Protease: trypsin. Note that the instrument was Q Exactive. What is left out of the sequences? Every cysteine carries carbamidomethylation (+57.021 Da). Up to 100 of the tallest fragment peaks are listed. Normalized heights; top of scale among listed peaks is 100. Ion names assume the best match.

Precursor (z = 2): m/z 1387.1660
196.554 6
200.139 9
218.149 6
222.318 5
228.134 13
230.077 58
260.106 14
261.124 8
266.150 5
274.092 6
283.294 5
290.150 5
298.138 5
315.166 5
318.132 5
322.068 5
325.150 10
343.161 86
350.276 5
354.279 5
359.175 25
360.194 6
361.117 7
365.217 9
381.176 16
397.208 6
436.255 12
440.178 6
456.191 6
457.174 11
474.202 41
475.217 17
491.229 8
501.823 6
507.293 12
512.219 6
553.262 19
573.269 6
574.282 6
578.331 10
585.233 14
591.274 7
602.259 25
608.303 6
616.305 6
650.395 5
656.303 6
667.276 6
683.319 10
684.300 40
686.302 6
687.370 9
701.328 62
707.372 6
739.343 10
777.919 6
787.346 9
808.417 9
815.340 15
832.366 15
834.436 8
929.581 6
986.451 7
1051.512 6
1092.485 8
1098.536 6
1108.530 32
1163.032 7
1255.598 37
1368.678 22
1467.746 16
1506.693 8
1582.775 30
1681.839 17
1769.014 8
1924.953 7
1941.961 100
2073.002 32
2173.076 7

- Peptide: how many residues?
  Its length is 25 residues.

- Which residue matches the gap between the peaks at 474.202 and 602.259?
  Measured gap 128.057 versus residue mass 128.059: a match to glutamine (Q).

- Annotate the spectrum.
  y2 +AK (218.15), y3 +F (365.22), y4 +A (436.26), y5 +A (507.29), y6 +A (578.33), y7 +E (707.37), y8 +T (808.42), y10 +NE (1051.51), y11 +G (1108.53), y12 +F (1255.60), y13 +L (1368.68), y14 +V (1467.75), y15 +D (1582.78), y16 +V (1681.84), y18 +PY (1941.96), y19 +M (2073.00), b2 +DN (230.08), b3 +L (343.16), b4 +M (474.20), b5 +Q (602.26), b6 +V (701.33), b7 +M (832.37), b9 +PY (1092.49), y2-H2O (200.14), b3-H2O (325.15), b4-H2O (456.19), b4-NH3 (457.17), b5-NH3 (585.23), b6-H2O (683.32), b6-NH3 (684.30), b7-NH3 (815.34), a3 (315.17), internal-NL (228.13), internal-MQ (260.11), internal-PY (261.12), internal-AAF (290.15), internal-NLM (359.18), internal-PYV (360.19), internal-PYVD (475.22), internal-VMPY (491.23), internal-PYVDVL (687.37)

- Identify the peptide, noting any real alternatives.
  1. DNLMQVMPYVDVLFGNETEAAAFAK (99%)

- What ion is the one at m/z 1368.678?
  The ion y13 accounts for m/z 1368.678: the last 13 residues (LFGNETEAAAFAK), charge 1+.

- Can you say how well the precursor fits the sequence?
  Calc. m/z 1387.1642, error +1.3 ppm.

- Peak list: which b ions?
  b2, b3, b4, b5, b6, b7 and b9.